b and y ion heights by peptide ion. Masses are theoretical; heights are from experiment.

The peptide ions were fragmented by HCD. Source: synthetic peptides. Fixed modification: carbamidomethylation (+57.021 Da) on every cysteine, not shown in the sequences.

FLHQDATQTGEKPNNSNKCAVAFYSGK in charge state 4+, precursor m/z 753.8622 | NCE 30
147.113 22 y1
204.134 43 y2
261.160 16 b2
291.166 31 y3
398.219 92 b3
454.230 41 y4
501.739 23 y9 2+
526.277 19 b4
565.787 19 y10 2+
601.298 38 y5
641.304 98 b5
666.324 27 y12 2+
672.335 86 y6
691.334 34 y19 3+
712.341 41 b6
724.336 32 b19 3+
748.015 64 b20 3+
771.404 54 y7
828.894 100 y15 2+
829.724 34 y23 3+
842.441 87 y8
872.410 43 y24 3+
892.941 36 y16 2+
918.096 53 y25 3+
985.973 44 y18 2+
1002.471 80 y9
1036.497 31 y19 2+
1042.495 25 b9

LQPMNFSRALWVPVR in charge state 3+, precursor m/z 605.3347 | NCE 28
175.119 1 y1
186.124 1 y3 2+
242.150 13 b2
371.240 1 y3
470.309 1 y4
498.809 1 y8 2+
523.266 1 b9 2+
542.325 1 y9 2+
579.808 1 b10 2+
615.859 1 y10 2+
656.388 1 y5
672.880 4 y11 2+
738.401 3 y12 2+
769.472 1 y6
786.927 100 y13 2+
840.509 1 y7
850.956 1 y14 2+
996.610 1 y8

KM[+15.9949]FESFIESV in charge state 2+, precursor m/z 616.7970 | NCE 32
118.086 37 y1
205.118 100 y2
276.138 6 b2
334.161 5 y3
552.249 6 b4
639.281 15 b5
786.349 82 b6
899.433 42 b7
1028.476 17 b8

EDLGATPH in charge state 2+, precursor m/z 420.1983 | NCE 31
156.077 54 y1
245.077 23 b2
253.130 100 y2
298.164 3 y6 2+
354.177 11 y3
358.161 1 b3
425.214 6 y4
482.236 47 y5
587.267 2 b6
595.320 8 y6
684.320 3 b7
710.347 1 y7

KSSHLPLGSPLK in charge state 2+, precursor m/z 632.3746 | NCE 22
147.113 20 y1
216.134 6 b2
303.166 6 b3
357.250 18 y3
440.225 15 b4
444.282 6 y4
481.295 7 y9 2+
502.780 7 b10 2+
524.811 16 y10 2+
553.309 71 b5
559.322 18 b11 2+
568.327 100 y11 2+
711.440 86 y7
820.468 5 b8
824.524 18 y8
907.500 15 b9
1117.636 13 b11
1135.647 18 y11

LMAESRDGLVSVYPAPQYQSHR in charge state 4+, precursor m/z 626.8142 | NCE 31
175.119 5 y1
245.132 24 b2
312.178 2 y2
316.169 3 b3
345.670 1 y5 2+
361.849 2 y9 3+
399.210 6 y3
409.699 2 y6 2+
416.204 3 y10 3+
430.700 2 b8 2+
445.212 1 b4
449.226 12 y11 3+
458.225 100 y7 2+
487.242 4 b9 2+
493.744 9 y8 2+
527.268 6 y4
536.776 2 b10 2+
542.270 68 y9 2+
580.292 7 b11 2+
623.802 39 y10 2+
629.827 2 b12 2+
673.336 3 y11 2+
687.348 2 y18 3+
690.332 14 y5
711.358 3 b13 2+
716.852 7 y12 2+
730.363 3 y19 3+
754.042 8 y20 3+
766.386 3 y13 2+
797.722 2 y21 3+
818.390 7 y6
860.393 8 b8
915.443 61 y7
973.477 14 b9
986.480 12 y8
1072.546 3 b10
1083.533 49 y9
1159.578 4 b11
1246.596 5 y10
1258.646 4 b12
1345.665 5 y11

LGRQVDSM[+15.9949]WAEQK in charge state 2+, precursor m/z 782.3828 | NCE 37
147.113 49 y1
275.171 49 y2
327.214 34 b3
404.214 23 y3
452.221 13 b8 2+
475.251 23 y4
545.261 16 b9 2+
554.341 18 b5
661.330 13 y5
669.368 100 b6
756.400 23 b7
903.435 44 b8
1089.515 13 b9
1160.552 27 b10
1289.594 20 b11
1417.653 12 b12

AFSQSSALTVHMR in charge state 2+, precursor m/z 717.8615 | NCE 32
175.119 37 y1
219.113 36 b2
434.203 2 b4
443.218 30 y3
501.263 4 y9 2+
521.235 4 b5
542.287 20 y4
608.809 23 y11 2+
643.334 48 y5
682.343 2 y12 2+
756.419 36 y6
827.456 35 y7
914.488 55 y8
1001.520 100 y9
1129.564 13 b11
1129.578 13 y10
1216.610 38 y11

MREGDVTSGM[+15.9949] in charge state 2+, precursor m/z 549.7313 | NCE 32
166.053 100 y1
223.075 75 y2
288.149 5 b2
295.124 1 b5 2+
310.107 31 y3
344.658 1 b6 2+
395.182 3 b7 2+
411.154 9 y4
417.191 2 b3
467.208 1 b9 2+
474.213 2 b4
484.211 1 y9 2+
510.223 1 y5
589.240 71 b5
688.308 33 b6
789.356 35 b7
876.388 26 b8
933.409 35 b9
967.415 1 y9